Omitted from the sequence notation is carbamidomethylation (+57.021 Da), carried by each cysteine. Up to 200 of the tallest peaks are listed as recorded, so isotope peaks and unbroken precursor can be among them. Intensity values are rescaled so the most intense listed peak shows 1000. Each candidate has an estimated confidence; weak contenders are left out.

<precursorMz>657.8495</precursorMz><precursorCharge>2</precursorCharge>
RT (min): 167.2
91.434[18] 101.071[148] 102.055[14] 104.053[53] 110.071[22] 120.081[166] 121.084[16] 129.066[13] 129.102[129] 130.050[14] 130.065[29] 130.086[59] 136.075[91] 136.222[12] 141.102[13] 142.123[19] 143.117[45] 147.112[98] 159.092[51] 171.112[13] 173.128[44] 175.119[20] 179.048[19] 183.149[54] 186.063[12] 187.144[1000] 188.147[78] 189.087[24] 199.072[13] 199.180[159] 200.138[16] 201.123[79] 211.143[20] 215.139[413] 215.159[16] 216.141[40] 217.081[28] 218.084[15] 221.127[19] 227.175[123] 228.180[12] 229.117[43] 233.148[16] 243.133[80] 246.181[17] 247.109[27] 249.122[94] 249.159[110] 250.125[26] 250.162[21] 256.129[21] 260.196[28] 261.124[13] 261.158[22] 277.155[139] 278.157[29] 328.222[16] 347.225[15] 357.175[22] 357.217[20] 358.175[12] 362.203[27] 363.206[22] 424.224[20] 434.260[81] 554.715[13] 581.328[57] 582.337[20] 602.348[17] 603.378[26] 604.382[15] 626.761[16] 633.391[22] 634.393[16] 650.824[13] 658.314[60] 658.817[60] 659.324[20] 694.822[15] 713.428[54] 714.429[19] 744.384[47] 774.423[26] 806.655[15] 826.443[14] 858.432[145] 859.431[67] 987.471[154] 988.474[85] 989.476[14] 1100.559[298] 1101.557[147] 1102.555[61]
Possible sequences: {"TILENYFSSLK": "99%"}
PTMs: none
Formula: C61H95N13O19
Monoisotopic mass: 1313.6867 Da
Bonds covered: 9 of 10
Source protein: Histone-lysine N-methyltransferase, H3 lysine-79 specific (DOT1L, Q8TEK3)
Measured neutral mass: 1313.684 Da
Assigned peaks:
| m/z | ion |
|---|---|
| 147.112 | y1 |
| 260.196 | y2 |
| 347.225 | y3 |
| 434.260 | y4 |
| 581.328 | y5 |
| 744.384 | y6 |
| 858.432 | y7 |
| 987.471 | y8 |
| 1100.559 | y9 |
| 215.139 | b2 |
| 328.222 | b3 |
| 129.102 | y1-18 |
| 130.086 | y1-17 |
| 187.144 | a2 |
| 173.128 | int SL-28 |
| 199.180 | int IL-28 |
| 201.123 | int SL |
| 227.175 | int IL |
| 243.133 | int LE |
| 357.175 | int LEN |
| 102.055 | imm(E) |
| 120.081 | imm(F) |
| 136.075 | imm(Y) |
| 121.084 | imm(F) isotope |
| 188.147 | a2 isotope |
| 216.141 | b2 isotope |
| 228.180 | int IL isotope |
| 582.337 | y5 isotope |
| 859.431 | y7 isotope |
| 988.474 | y8 isotope |
| 989.476 | y8 2nd isotope |
| 1101.557 | y9 isotope |
| 1102.555 | y9 2nd isotope |

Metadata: Species sampled: Homo sapiens. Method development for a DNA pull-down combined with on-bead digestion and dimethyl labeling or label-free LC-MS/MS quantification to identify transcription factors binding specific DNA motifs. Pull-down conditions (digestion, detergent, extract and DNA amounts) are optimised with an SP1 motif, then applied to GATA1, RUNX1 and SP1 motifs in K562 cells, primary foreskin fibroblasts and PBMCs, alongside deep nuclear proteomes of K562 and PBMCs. Conditions of this sample: strain: K562; treatment: none (nuclear proteome); extract: nuclear extract, FASP digest; method: label-free, SAX fractionation; fraction: SAX pH 6. Enzyme: trypsin. Ion dissociation was performed by HCD.